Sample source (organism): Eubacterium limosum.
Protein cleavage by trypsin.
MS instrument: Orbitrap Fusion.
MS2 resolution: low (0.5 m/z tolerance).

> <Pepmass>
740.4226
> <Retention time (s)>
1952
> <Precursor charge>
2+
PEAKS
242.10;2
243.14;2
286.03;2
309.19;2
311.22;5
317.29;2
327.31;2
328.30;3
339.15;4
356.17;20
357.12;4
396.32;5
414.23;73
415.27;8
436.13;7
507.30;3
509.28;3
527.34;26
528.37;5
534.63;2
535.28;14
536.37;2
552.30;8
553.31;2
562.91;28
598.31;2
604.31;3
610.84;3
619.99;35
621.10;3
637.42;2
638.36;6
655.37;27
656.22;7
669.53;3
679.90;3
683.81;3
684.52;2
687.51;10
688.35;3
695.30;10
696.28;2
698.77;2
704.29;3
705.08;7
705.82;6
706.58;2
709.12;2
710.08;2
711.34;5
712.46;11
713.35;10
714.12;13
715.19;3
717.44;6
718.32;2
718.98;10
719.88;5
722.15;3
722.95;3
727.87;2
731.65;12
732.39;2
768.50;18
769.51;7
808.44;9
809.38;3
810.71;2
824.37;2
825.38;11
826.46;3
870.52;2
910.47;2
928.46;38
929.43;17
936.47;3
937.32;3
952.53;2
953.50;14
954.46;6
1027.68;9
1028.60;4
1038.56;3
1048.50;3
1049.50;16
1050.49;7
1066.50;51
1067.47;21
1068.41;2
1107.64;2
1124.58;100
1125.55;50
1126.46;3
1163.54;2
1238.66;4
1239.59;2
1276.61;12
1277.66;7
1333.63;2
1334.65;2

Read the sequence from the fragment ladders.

Charge 2+ and m/z 740.4226 put the neutral mass of the precursor at 1478.831 Da.

y ladder from the C-terminus, baseline water + proton = 19.018:
y? 317.29: +298.27 = a stretch of undetermined residues
y? 414.23: +96.94 = P
y? 527.34: +113.11 = L/I
y? 655.37: +128.03 = K/Q
y? 768.50: +113.13 = L/I
y? 928.46: +159.96 = C(+57.02)
y? 1027.68: +99.22 = V
y? 1124.58: +96.90 = P
y? 1238.66: +114.08 = N
How far from the last y ion to MH+? 241.18 = perhaps K/Q + L/I (order unknown)

b ions: N-terminus first, starting mass one proton (1.007):
b? 242.10: +241.09 = perhaps K/Q + L/I (order unknown)
b? 356.17: +114.07 = N
b? 552.30: +196.13 = perhaps P + V (order unknown)
b? 825.38: +273.08 = perhaps C(+57.02) + L/I, or S + W (order unknown)
b? 953.50: +128.12 = K/Q
b? 1066.50: +113.00 = L/I
b? 1163.54: +97.04 = P
b? 1276.61: +113.07 = L/I
b? 1333.63: +57.02 = G
Spacing between the final b ion and MH+ minus water: 128.20 = K/Q

That gives [241.09 Da]NPVC[Carbamidomethyl]L(K/Q)LPLG(K/Q); these steps do not settle the rest. L = Leu or Ile.

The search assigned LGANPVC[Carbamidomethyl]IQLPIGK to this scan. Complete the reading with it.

The gap of 241.09 is LGA, calculated 241.143.
Peptide mass: 1478.828 Da (calculated).

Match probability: 0.99
Peak assignments:
242.10	b3
317.29	y3
339.15	b4-NH3
356.17	b4
357.12	b4 iso1
396.32	y4-H2O
414.23	y4
415.27	y4 iso1
436.13	b5-NH3
509.28	y5-H2O
527.34	y5
528.37	y5 iso1
535.28	b6-NH3
536.37	b6-NH3 iso1
552.30	b6
553.31	b6 iso1
562.91	y10++
619.99	y11++
637.42	y6-H2O
638.36	y6-NH3
655.37	y6
656.22	y6 iso1
683.81	y13++
695.30	b7-NH3
696.28	b7-NH3 iso1
731.65	precursor-H2O++
768.50	y7
769.51	y7 iso1
808.44	b8-NH3
809.38	b8-NH3 iso1
825.38	b8
826.46	b8 iso1
928.46	y8
929.43	y8 iso1
936.47	b9-NH3
953.50	b9
954.46	b9 iso1
1027.68	y9
1028.60	y9 iso1
1038.56	a10
1048.50	b10-H2O
1049.50	b10-NH3
1050.49	b10-NH3 iso1
1066.50	b10
1067.47	b10 iso1
1124.58	y10
1125.55	y10 iso1
1163.54	b11
1238.66	y11
1239.59	y11 iso1
1276.61	b12
1277.66	b12 iso1
1333.63	b13
1334.65	b13 iso1